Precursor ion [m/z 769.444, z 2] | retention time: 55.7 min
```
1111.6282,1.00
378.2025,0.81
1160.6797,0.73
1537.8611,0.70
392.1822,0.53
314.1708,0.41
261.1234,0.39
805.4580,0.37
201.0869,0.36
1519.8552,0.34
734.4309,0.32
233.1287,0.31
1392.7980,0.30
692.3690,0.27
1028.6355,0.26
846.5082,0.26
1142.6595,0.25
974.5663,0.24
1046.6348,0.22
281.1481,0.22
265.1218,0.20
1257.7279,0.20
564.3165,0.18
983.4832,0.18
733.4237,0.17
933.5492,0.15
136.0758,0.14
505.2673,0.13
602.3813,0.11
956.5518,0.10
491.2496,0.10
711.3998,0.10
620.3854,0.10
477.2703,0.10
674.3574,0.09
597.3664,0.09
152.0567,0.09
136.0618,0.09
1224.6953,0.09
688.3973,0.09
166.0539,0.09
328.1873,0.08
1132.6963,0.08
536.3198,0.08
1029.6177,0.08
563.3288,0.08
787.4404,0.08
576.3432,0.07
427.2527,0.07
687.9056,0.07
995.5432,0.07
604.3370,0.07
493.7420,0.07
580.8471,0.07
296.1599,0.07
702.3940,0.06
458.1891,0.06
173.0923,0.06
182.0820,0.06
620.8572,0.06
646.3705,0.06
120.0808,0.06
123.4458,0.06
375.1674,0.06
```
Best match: EALIHQLKINPYV, 99%
Elemental formula: C72H116N18O19 | Theoretical neutral mass: 1536.8664 Da | Explained intensity: 63% | Backbone bonds with an ion: 10 of 12 | Source protein: Leucyl-cystinyl aminopeptidase (LNPEP, Q9UIQ6) | Protein positions: 710-722 | Protein's organism: Homo sapiens
Peak identities:
1111.6282 y9
378.2025 y3
1160.6797 b10
314.1708 b3
261.1234 internal PY
805.4580 b7
201.0869 b2
233.1287 internal PY-CO
692.3690 b6
1028.6355 b9-H2O
846.5082 y7
1142.6595 b10-H2O
974.5663 y8
1046.6348 b9
281.1481 y2
1257.7279 b11
564.3165 b5
733.4237 y6
933.5492 b8
136.0758 Imm-Y
674.3574 b6-H2O
1224.6953 y10
536.3198 a5
1029.6177 b9-NH3
787.4404 b7-H2O
427.2527 b4
604.3370 y10-NH3 2+
580.8471 b10 2+
296.1599 b3-H2O
702.3940 b12-NH3 2+
173.0923 a2
620.8572 b11-NH3 2+
375.1674 internal NPY

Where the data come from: The sample derives from Homo sapiens. Conditions of this sample: strain: C1R.B*35:01; material: B-lymphoblastoid cells; genotype: transfected with HLA-B*35:01; treatment: uninfected; extract: HLA class I peptides immunopurified with W6/32 antibody; fraction: pool 6. Digestion: none; peptides measured without protease treatment. Mass spectrometer: Q Exactive.